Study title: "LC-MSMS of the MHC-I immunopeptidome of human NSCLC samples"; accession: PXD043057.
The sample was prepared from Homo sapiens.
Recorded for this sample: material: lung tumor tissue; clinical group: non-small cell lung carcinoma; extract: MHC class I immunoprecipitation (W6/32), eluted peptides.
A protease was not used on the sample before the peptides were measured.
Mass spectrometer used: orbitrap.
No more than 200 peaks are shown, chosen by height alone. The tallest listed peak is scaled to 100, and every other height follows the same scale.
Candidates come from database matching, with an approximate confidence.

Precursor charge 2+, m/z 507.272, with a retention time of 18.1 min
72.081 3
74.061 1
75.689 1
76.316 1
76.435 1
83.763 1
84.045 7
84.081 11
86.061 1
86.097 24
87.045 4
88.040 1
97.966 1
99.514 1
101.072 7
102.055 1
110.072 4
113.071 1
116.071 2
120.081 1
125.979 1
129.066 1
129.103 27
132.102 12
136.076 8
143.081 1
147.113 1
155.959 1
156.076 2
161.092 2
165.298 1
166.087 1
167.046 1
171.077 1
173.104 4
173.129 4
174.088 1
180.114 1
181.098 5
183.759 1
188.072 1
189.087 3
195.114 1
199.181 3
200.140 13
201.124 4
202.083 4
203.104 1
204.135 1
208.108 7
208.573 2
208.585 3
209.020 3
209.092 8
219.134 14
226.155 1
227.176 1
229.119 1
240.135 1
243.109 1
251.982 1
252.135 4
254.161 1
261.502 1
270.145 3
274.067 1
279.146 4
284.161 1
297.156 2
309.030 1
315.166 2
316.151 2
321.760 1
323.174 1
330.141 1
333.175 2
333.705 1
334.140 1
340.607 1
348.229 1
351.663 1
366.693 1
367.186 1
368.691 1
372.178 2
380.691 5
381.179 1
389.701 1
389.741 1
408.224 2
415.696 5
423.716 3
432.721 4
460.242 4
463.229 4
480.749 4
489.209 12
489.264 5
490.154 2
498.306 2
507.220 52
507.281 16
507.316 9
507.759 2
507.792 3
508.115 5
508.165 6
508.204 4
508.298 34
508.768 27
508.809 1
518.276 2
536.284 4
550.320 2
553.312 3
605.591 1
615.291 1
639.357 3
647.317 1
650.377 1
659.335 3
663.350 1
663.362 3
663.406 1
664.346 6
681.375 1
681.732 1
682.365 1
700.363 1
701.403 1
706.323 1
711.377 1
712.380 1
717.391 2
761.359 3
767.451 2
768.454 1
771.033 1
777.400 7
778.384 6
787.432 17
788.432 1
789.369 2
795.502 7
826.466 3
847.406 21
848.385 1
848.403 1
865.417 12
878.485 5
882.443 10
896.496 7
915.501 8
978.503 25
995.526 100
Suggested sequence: QPAKQQNSL
How sure: 0.99
Other candidates: none found
Molecular formula: C42H72N14O15; Calculated monoisotopic mass: 1012.5302 Da; Bond coverage: 5 of 8; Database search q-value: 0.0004; Protein: m7GpppN-mRNA hydrolase (DCP2, Q8IU60); Protein positions: 340-348
Peak assignments:
84.045  Imm-Q-NH3
84.081  Imm-K-NH3
86.097  Imm-L/I
101.072  a1
132.102  y1
201.124  y2-H2O
208.108  b2-H2O
209.092  b2-NH3
219.134  y2
279.146  b3-H2O
297.156  b3
315.166  y3-H2O
316.151  y3-NH3
330.141  QNS internal
333.175  y3
389.701  b7-NH3²⁺
408.224  b4-NH3
432.721  b8-H2O²⁺
536.284  b5-NH3
553.312  b5
663.362  b6-H2O
664.346  b6-NH3
681.375  b6
700.363  y6-NH3
717.391  y6
777.400  b7-H2O
778.384  b7-NH3
865.417  b8-NH3
882.443  b8